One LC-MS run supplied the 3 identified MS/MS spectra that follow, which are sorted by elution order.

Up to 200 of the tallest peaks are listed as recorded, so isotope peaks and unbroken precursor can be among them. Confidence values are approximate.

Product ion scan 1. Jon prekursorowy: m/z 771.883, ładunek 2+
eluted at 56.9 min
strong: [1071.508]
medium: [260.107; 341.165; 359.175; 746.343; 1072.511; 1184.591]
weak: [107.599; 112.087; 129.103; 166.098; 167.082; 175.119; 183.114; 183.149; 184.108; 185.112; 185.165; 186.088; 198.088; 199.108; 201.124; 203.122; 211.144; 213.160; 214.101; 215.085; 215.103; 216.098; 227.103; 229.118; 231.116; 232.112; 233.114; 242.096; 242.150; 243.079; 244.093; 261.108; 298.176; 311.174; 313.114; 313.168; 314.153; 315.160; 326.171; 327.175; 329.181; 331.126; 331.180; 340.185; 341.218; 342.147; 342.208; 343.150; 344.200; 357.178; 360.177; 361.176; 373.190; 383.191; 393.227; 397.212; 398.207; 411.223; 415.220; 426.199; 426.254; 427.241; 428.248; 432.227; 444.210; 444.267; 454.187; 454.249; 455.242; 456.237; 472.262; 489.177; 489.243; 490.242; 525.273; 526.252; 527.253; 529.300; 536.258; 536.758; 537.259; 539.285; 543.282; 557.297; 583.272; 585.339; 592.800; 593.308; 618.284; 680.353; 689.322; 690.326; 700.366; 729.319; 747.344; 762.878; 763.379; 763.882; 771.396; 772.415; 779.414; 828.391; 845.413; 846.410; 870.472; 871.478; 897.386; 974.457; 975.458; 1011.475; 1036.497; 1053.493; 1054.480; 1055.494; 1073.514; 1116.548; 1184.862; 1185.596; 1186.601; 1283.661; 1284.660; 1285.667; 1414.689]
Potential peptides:
  QMVLPEVGAEGQER | very strong, 99%
Mods: none | Protein: UBA/THIF-type NAD/FAD binding protein (Pden_0037, A1AY10)
Ion assignments: {"112.087": "imm R-NH3", "175.119": "y1", "183.149": "int LP-CO", "185.165": "int VL-CO", "186.088": "int GQ", "199.108": "int PE-CO", "201.124": "int EV-CO", "203.122": "int MV-CO", "211.144": "int LP", "213.160": "int VL", "227.103": "int PE", "229.118": "int EV", "231.116": "int MV", "232.112": "a2", "233.114": "a2 isotope", "242.096": "b2-H2O", "243.079": "b2-NH3", "260.107": "b2", "261.108": "b2 isotope", "326.171": "int PEV", "327.175": "int PEV isotope", "331.180": "a3", "340.185": "int LPE", "341.165": "b3-H2O", "342.147": "b3-NH3", "343.150": "b3-NH3 isotope", "344.200": "int MVL", "357.178": "int EVGA", "359.175": "b3", "360.177": "b3 isotope", "383.191": "int PEVG", "444.267": "a4", "454.249": "b4-H2O", "472.262": "b4", "489.243": "y4", "490.242": "y4 isotope", "527.253": "y10-H2O++", "536.258": "y10++", "536.758": "y10++ isotope", "537.259": "y10++ 2nd isotope", "583.272": "int PEVGAE", "592.800": "y11++", "618.284": "y5", "689.322": "y6", "690.326": "y6 isotope", "729.319": "y7-NH3", "746.343": "y7", "747.344": "y7 isotope", "762.878": "precursor-H2O++", "763.379": "precursor-H2O++ isotope", "763.882": "precursor-H2O++ 2nd isotope", "779.414": "b7-H2O", "828.391": "y8-NH3", "845.413": "y8", "846.410": "y8 isotope", "974.457": "y9", "975.458": "y9 isotope", "1053.493": "y10-H2O", "1054.480": "y10-NH3", "1071.508": "y10", "1072.511": "y10 isotope", "1073.514": "y10 2nd isotope", "1184.591": "y11", "1185.596": "y11 isotope", "1186.601": "y11 2nd isotope", "1283.661": "y12", "1284.660": "y12 isotope", "1285.667": "y12 2nd isotope", "1414.689": "y13"}

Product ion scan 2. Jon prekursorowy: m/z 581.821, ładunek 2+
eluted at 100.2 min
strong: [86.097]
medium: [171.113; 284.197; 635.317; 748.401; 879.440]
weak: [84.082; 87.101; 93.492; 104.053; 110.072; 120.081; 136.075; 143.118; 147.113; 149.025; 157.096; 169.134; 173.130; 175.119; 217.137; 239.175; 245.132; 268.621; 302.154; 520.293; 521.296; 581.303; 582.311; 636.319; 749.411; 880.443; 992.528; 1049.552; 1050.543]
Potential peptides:
  IGLMLDMTLR | very strong, 99%
Mods: none | Protein: DNA-directed RNA polymerase subunit beta' (rpoC, A1B017)
Ion assignments: {"86.097": "imm L/I", "87.101": "imm L/I isotope", "104.053": "imm M", "143.118": "a2", "171.113": "b2", "175.119": "y1", "217.137": "int LM-CO", "245.132": "int LM", "284.197": "b3", "302.154": "int GLM", "520.293": "y4", "521.296": "y4 isotope", "635.317": "y5", "636.319": "y5 isotope", "748.401": "y6", "749.411": "y6 isotope", "879.440": "y7", "880.443": "y7 isotope", "992.528": "y8", "1049.552": "y9"}

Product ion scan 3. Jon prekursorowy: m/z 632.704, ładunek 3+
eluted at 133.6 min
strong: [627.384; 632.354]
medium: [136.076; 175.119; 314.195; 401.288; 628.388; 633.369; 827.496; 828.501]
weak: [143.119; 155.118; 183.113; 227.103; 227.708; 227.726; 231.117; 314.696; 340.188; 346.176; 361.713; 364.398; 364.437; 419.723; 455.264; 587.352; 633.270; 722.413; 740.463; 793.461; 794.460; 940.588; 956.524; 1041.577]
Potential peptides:
  IGGGLGPVAAYLSIPEIIR | very strong, 99%
Mods: none | Protein: Pyruvate carboxylase (Pden_4144, A1B9L4)
Ion assignments: {"136.076": "imm Y", "143.119": "a2", "175.119": "y1", "227.103": "int PE", "314.195": "y5++", "314.696": "y5++ isotope", "340.188": "int IPE", "401.288": "y3", "455.264": "b6", "627.384": "y5", "628.388": "y5 isotope", "722.413": "b9", "740.463": "y6", "793.461": "b10", "794.460": "b10 isotope", "827.496": "y7", "828.501": "y7 isotope", "940.588": "y8", "956.524": "b11"}

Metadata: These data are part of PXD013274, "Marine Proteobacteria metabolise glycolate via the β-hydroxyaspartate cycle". The analysed material came from Paracoccus denitrificans PD1222. Experimental condition: strain: PD1222; material: cells; time: mid-exponential phase; extract: SDS lysate, tryptic peptides (SP3). Protein cleavage by trypsin. The instrument in this experiment was Q Exactive.